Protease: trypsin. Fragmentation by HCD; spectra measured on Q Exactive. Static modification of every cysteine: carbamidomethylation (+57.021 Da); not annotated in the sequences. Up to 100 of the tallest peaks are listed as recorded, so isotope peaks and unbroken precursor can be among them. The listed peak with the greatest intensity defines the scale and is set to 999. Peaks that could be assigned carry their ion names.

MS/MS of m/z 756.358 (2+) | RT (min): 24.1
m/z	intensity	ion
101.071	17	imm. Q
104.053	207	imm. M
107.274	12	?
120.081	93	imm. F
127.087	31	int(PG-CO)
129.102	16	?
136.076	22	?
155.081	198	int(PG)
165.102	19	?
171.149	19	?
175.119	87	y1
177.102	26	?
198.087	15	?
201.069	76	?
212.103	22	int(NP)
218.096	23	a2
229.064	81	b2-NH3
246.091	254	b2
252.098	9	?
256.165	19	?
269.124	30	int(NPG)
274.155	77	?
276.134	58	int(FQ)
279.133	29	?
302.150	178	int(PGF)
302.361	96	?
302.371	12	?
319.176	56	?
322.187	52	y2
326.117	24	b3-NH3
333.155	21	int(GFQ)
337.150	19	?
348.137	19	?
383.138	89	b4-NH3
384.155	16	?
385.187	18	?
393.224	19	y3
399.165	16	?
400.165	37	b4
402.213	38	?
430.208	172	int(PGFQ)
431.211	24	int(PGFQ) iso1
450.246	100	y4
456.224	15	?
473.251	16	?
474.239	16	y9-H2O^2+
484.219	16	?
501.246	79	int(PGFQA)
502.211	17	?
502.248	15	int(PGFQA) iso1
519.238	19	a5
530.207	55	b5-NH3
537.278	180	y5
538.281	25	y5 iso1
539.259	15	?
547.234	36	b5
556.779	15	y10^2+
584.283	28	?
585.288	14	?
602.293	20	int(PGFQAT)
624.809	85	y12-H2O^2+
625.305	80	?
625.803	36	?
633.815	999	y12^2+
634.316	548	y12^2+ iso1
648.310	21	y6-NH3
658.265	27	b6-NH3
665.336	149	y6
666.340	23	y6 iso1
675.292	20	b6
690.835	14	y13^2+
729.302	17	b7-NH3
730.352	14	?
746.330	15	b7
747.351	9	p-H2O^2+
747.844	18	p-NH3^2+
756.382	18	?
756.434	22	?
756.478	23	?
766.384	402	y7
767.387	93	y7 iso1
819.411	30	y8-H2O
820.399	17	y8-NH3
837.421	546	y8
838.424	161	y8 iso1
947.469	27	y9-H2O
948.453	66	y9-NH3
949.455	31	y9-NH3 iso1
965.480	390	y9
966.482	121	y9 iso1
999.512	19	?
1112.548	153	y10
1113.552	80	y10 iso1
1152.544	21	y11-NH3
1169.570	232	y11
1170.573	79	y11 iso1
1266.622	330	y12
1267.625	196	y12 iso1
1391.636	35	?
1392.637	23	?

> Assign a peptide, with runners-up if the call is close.
#1 MNPGFQATQSGAFR (0.99)